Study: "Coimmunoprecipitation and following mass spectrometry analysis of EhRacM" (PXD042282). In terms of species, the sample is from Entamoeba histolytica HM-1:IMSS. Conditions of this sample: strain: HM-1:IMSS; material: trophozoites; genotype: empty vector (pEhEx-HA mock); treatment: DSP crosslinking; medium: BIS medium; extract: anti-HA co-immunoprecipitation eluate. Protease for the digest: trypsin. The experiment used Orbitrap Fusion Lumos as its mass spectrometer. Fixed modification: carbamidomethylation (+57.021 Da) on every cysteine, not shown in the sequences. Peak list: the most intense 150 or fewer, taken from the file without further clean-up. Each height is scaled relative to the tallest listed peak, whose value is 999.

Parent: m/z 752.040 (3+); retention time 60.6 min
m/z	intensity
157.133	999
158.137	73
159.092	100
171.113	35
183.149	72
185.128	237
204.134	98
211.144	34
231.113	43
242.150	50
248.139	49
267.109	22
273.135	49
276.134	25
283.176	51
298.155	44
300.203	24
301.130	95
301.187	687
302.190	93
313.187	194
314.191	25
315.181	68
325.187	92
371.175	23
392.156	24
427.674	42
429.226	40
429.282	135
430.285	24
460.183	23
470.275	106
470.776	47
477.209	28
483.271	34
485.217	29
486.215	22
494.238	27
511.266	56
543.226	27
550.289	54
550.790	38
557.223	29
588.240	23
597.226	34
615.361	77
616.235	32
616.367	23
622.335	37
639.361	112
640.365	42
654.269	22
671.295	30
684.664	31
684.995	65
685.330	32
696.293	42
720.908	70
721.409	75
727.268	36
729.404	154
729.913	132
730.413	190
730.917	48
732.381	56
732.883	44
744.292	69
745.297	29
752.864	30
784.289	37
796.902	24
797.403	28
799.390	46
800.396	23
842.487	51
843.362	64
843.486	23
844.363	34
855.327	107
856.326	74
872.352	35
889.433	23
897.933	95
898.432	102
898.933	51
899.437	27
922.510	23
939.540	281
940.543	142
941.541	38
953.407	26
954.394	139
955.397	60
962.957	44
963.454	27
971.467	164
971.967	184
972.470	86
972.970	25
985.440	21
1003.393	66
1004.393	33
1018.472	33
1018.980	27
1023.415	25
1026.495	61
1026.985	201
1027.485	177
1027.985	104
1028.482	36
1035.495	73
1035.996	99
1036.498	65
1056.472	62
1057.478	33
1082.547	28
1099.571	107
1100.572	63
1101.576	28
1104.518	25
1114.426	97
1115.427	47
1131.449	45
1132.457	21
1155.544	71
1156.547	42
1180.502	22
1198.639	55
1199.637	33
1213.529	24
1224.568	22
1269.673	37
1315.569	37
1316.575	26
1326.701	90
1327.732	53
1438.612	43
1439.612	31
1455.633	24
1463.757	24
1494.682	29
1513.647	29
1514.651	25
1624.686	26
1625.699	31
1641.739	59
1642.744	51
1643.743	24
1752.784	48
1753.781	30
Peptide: AIQFSDEHGAVCPLNWKPGK
Certainty: almost certain, 99%
Modified residues: only the fixed ones
Chemical formula: C101H152N28O29S
Monoisotopic mass: 2253.1001 Da
Neutral mass: 2253.098 Da
Fragment assignments: 157.13 a2, 301.19 y3, 939.54 y8, 185.13 b2, 1026.99 y18-NH3++, 313.19 b3, 971.97 y17++ isotope, 1027.49 y18-NH3++ isotope, 971.47 y17++, 729.40 y6, 940.54 y8 isotope, 429.28 y4, 639.36 internal PLNWK, 1099.57 y9, 470.28 y8++, 1027.99 y18-NH3++ 2nd isotope, 898.43 y16++ isotope, 159.09 W immonium, 1036.00 y18++ isotope, 204.13 y2, 897.93 y16++, 301.13 internal NW, 302.19 y3 isotope, 325.19 internal PLN, 1326.70 y12, 972.47 y17++ 2nd isotope, 615.36 y5, 158.14 a2 isotope, 1035.50 y18++, 183.15 internal PL-CO, 1155.54 b11, 315.18 internal WK, 1036.50 y18++ 2nd isotope, 1100.57 y9 isotope, 1056.47 b10, 1026.50 y18-H2O++, 511.27 internal PLNW, 732.38 y13++, 1198.64 y10, 550.29 y9++, 283.18 y3-H2O, 842.49 y7, 898.93 y16++ 2nd isotope, 242.15 internal IQ, 248.14 internal QF-CO, 273.14 internal NW-CO, 470.78 y8++ isotope, 962.96 y17-NH3++, 732.88 y13++ isotope, 1156.55 b11 isotope, 640.37 internal PLNWK isotope, 429.23 internal NWK, 550.79 y9++ isotope, 941.54 y8 2nd isotope, 1315.57 b12, 1269.67 y11, 1028.48 a10, 171.11 internal AV, 211.14 internal PL, 1199.64 y10 isotope, 1057.48 b10 isotope, 485.22 internal CPLN, 797.40 y14++ isotope, 1082.55 y9-NH3, 1101.58 y9 2nd isotope, 899.44 y16++ 3rd isotope, 963.45 y17-NH3++ isotope, 1316.58 b12 isotope, 314.19 b3 isotope, 972.97 y17++ 3rd isotope, 276.13 internal QF, 796.90 y14++, 430.29 y4 isotope, 1463.76 y13, 371.18 internal CPL, 922.51 y8-NH3, 616.37 y5 isotope, 843.49 y7 isotope, 267.11 internal EH, 985.44 b9